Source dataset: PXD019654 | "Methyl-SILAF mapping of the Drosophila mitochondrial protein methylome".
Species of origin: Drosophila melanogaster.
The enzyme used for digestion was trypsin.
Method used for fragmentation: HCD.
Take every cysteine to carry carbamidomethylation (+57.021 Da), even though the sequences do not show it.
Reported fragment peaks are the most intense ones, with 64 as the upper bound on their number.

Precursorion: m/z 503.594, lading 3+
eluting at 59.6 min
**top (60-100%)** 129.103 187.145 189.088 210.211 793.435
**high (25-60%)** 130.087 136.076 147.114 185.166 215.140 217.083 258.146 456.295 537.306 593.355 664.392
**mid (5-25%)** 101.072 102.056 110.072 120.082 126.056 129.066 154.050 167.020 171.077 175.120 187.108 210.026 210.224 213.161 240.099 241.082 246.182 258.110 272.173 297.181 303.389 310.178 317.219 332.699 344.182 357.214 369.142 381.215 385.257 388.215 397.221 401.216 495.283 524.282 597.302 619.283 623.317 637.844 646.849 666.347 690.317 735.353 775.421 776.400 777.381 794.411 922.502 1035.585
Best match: SEEQLKQEGVAYK (prob. 0.99)
Modified residues: none; Molecular formula: C65H105N17O24; Intensity explained: 37%; Backbone bonds with an ion: 9 of 12; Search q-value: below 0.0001; Protein: Dihydrolipoyl dehydrogenase (Dld, Q9VVL7); Location: 400-412; Neutral mass: 1507.760 Da
Labelled peaks: 101.07 is Q immonium, 102.06 is E immonium, 129.10 is y1-H2O, 130.09 is y1-NH3, 136.08 is Y immonium, 147.11 is y1, 189.09 is a2, 217.08 is b2, 310.18 is y2, 381.22 is y3, 537.31 is y5, 637.84 is y11-H2O++, 646.85 is y11++, 666.35 is y6, 776.40 is y7-H2O, 777.38 is y7-NH3, 794.41 is y7, 922.50 is y8, 1035.59 is y9
Probably mixed in: TLEAHALPR/2 at m/z 504.29, with 175.12 is y1, 215.14 is b2, 272.17 is y2, 344.18 is b3, 385.26 is y3, 456.30 is y4, 593.36 is y5, 623.32 is b6, 664.39 is y6, 793.44 is y7